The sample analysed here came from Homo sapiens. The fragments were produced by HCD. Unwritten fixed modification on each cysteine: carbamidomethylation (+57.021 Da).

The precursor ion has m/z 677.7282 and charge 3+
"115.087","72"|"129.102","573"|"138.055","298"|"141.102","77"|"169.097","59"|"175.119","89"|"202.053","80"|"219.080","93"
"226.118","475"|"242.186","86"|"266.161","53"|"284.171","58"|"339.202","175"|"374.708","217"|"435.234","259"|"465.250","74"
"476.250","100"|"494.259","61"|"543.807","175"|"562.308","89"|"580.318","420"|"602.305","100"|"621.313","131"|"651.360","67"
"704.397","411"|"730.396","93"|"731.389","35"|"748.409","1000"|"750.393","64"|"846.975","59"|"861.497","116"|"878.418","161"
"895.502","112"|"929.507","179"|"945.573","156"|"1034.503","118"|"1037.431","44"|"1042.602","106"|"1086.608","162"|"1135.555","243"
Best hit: IKPPPTTPIPQLPAPQAHK, 90%
Modifications: none; Calculated mass: 2030.1677 Da; Intensity explained: 52%; Source protein: Arginine-glutamic acid dipeptide repeats protein (RERE, Q9P2R6); Protein positions: 928-946
Annotation:
"115.087","72" <?>|"129.102","573" <y1-H2O>|"138.055","298" <?>|"141.102","77" <?>|"169.097","59" <?>|"175.119","89" <?>|"202.053","80" <?>|"219.080","93" <?>
"226.118","475" <?>|"242.186","86" <b2>|"266.161","53" <y2-H2O>|"284.171","58" <y2>|"339.202","175" <internal-IPQ>|"374.708","217" <y7++>|"435.234","259" <?>|"465.250","74" <?>
"476.250","100" <?>|"494.259","61" <internal-PPPTT>|"543.807","175" <y10++>|"562.308","89" <?>|"580.318","420" <y5>|"602.305","100" <internal-PAPQAH>|"621.313","131" <?>|"651.360","67" <y6>
"704.397","411" <?>|"730.396","93" <?>|"731.389","35" <y7-NH3>|"748.409","1000" <y7>|"750.393","64" <?>|"846.975","59" <y16++>|"861.497","116" <y8>|"878.418","161" <?>
"895.502","112" <y17++>|"929.507","179" <?>|"945.573","156" <b9>|"1034.503","118" <?>|"1037.431","44" <?>|"1042.602","106" <?>|"1086.608","162" <y10>|"1135.555","243" <?>